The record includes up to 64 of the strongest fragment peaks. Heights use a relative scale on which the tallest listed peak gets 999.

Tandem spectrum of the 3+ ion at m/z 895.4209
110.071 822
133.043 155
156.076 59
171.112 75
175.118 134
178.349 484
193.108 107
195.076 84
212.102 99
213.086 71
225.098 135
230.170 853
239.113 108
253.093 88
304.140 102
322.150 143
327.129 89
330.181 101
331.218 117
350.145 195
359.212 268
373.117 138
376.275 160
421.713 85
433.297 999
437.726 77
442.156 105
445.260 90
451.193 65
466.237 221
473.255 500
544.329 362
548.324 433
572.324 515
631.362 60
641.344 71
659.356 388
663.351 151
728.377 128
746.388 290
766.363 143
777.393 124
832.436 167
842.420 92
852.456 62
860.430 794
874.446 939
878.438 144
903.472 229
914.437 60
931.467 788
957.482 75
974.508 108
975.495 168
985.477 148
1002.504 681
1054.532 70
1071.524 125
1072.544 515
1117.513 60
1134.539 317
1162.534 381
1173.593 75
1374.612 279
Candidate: [TMT6plex]-ENVSSNAAC[Carbamidomethyl]PDHTPTPNDDGK[TMT6plex] (high)
Mods: a TMT 6/10/11-plex tag on the N-terminus, carbamidomethylation on C9 and a TMT 6/10/11-plex tag on K21
Elemental formula: C104[13C]8H176N30[15N]2O42S
Monoisotopic mass: 2683.2550 Da
Mass error: -5.2 ppm
Intensity explained: 86%
Precursor neutral mass: 2683.241 Da
Peak assignments: 376.275 [y_1] | 433.297 [y_2] | 548.324 [y_3] | 663.351 [y_4] | 777.393 [y_5] | 874.446 [y_6] | 437.726 [y_6^2] | 975.495 [y_7] | 1072.544 [y_8] | 1173.593 [y_9] | 359.212 [b_1] | 473.255 [b_2] | 572.324 [b_3] | 659.356 [b_4] | 746.388 [b_5] | 860.430 [b_6] | 931.467 [b_7] | 1002.504 [b_8] | 1162.534 [b_9] | 1374.612 [b_11] | 957.482 [y_7-18] | 1054.532 [y_8-18] | 641.344 [b_4-18] | 728.377 [b_5-18] | 842.420 [b_6-18] | 914.437 [b_7-17] | 985.477 [b_8-17] | 331.218 [a_1] | 445.260 [a_2] | 544.329 [a_3] | 631.362 [a_4] | 832.436 [a_6] | 903.472 [a_7] | 974.508 [a_8] | 1134.539 [a_9] | 212.102 [int(PN)] | 213.086 [int(PD)] | 225.098 [int(DH-28)] | 239.113 [int(HT)] | 253.093 [int(DH)] | 327.129 [int(PND)] | 350.145 [int(PDH)] | 373.117 [int(C[Carbamidomethyl]PD)] | 442.156 [int(PNDD)] | 451.193 [int(PDHT)] | 110.071 [H immonium] | 133.043 [C(cam) immonium] | 230.170 [cleaved tag]

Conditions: The study covers Homo sapiens and Mus musculus. The sample: material: patient-derived xenograft tumor; clinical group: ER-positive breast cancer; fraction: 05. Proteolysis was carried out with trypsin. Fragment spectra were generated by HCD and measured on LTQ Orbitrap.